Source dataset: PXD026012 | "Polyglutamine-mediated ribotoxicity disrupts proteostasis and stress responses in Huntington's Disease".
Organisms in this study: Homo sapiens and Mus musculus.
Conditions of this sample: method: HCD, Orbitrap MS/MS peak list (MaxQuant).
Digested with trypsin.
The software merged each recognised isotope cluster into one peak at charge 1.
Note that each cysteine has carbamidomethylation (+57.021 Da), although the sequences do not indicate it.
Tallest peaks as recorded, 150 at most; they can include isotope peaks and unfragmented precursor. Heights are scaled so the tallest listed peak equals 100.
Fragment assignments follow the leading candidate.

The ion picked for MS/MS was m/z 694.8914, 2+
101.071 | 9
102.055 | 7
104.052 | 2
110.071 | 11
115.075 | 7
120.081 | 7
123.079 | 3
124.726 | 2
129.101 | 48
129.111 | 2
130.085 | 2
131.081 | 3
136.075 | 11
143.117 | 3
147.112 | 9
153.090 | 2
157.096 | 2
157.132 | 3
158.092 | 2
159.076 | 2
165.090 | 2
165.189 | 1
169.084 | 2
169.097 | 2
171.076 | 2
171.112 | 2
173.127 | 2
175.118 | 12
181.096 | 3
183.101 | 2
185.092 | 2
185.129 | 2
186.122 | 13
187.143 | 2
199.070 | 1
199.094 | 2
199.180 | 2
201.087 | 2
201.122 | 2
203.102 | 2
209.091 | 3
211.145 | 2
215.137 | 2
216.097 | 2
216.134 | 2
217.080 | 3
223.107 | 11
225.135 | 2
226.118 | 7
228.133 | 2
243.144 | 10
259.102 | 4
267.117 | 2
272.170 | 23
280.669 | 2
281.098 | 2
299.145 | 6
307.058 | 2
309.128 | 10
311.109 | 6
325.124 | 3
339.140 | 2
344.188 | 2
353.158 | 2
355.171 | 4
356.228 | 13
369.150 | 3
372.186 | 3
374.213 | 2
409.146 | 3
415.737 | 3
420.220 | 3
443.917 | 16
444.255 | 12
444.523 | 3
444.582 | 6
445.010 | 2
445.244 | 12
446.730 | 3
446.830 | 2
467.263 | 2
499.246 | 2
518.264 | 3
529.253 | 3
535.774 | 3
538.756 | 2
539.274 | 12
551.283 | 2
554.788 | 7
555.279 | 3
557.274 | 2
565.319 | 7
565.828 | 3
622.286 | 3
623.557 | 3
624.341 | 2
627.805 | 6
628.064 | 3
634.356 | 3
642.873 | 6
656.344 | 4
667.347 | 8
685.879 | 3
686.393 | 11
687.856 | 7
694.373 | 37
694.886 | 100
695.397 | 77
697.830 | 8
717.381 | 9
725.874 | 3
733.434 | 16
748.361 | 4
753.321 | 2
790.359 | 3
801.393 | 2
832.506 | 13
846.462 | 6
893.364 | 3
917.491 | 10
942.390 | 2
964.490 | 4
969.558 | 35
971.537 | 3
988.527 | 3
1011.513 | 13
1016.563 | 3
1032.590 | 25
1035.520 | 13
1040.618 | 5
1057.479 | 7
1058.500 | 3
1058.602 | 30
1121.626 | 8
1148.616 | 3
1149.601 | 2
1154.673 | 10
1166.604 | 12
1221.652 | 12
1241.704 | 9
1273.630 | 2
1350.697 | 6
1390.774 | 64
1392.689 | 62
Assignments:
175.12  y1
374.21  y3
634.36  y5
733.43  y6
832.51  y7
969.56  y8
1154.67  y10
1241.70  y11
420.22  b4
557.27  b5
656.34  b6
158.09  y1-NH3
539.27  b5-H2O
685.88  parent-H2O 2+
694.89  parent 2+
101.07  Imm-Q
110.07  Imm-H
120.08  Imm-F
Candidates, best first: {"FSGKHVVFIAQR": "99%"}
Molecular formula: C65H101N19O15
Calculated mass: 1387.7725 Da
Precursor error: -3.0 ppm
Explained intensity: 22%
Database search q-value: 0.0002
Protein: Small ribosomal subunit protein eS7 (RPS7, P62081)
Taxon: Homo sapiens